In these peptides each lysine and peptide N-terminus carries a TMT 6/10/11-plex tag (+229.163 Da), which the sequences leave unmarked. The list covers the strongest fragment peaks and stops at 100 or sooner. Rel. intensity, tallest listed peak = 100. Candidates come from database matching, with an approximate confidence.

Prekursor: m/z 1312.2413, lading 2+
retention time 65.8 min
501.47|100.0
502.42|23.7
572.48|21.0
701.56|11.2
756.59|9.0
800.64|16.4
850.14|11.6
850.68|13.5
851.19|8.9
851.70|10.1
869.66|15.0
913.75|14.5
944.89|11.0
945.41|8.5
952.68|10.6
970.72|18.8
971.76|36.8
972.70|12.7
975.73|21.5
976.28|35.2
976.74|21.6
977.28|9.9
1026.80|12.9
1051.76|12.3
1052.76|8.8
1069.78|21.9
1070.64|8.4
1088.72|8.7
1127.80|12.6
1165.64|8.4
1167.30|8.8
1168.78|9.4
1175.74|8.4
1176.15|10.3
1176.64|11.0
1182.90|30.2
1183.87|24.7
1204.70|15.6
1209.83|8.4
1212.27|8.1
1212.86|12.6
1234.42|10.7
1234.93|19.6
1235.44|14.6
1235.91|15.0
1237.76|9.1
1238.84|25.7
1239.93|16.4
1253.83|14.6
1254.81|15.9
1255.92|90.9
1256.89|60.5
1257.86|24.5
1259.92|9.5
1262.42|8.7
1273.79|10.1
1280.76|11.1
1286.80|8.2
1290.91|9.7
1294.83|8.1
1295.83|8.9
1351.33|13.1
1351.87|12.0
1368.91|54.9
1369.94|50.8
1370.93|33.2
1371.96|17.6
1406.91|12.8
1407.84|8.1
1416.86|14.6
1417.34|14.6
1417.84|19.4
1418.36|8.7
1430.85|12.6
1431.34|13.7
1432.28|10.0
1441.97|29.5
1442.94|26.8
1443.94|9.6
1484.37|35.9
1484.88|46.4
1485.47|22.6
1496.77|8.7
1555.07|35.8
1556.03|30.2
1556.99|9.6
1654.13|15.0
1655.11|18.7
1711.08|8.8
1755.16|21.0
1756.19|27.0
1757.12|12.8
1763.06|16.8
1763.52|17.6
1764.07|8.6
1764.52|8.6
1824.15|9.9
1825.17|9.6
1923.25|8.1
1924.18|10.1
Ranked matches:
- GVDGPTLTVLAN(deam)QTLLVEGQVIR [0.98]
Elemental formula: C113[13C]4H200N29[15N]O37; Error: -4.4 ppm; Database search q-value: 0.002; Protein: Seizure 6-like protein (Sez6l, Q6P1D5); Protein positions: 279-301; Species: Mus musculus; Residues whose order the peaks leave open: G1-D3, G4-T6, G19-R23
Labelled peaks:
572.48  y5
701.56  y6
800.64  y7
913.75  y8
1026.80  y9
1127.80  y10
1255.92  y11
1370.93  y12
1441.97  y13
1555.07  y14
1654.13  y15
1755.16  y16
501.47  b3
756.59  b6
869.66  b7
970.72  b8
1069.78  b9
1182.90  b10
1253.83  b11
1368.91  b12
1711.08  b15
1824.15  b16
1923.25  b17
1238.84  y11-NH3
976.28  y18-H2O²⁺
952.68  b8-H2O
1051.76  b9-H2O
1351.87  b12-NH3
502.42  b3 13C
1052.76  b9-H2O 13C
1070.64  b9 13C
1183.87  b10 13C
1239.93  y11-NH3 13C
1256.89  y11 13C
1369.94  b12 13C
1371.96  y12 13C
1442.94  y13 13C
1556.03  y14 13C
1655.11  y15 13C
1756.19  y16 13C
1825.17  b16 13C
1924.18  b17 13C

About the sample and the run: Sample species: Mus musculus. Sample conditions: material: cerebral cortex; time: adult; extract: N-glycopeptides (HILIC and multi-lectin enrichment, PNGase F deglycosylated); fraction: 9. Digestion of the proteins employed trypsin. For these measurements the instrument was Orbitrap Fusion Lumos and fragmentation was done by CID. Expect fragment mass errors of up to 0.5 m/z.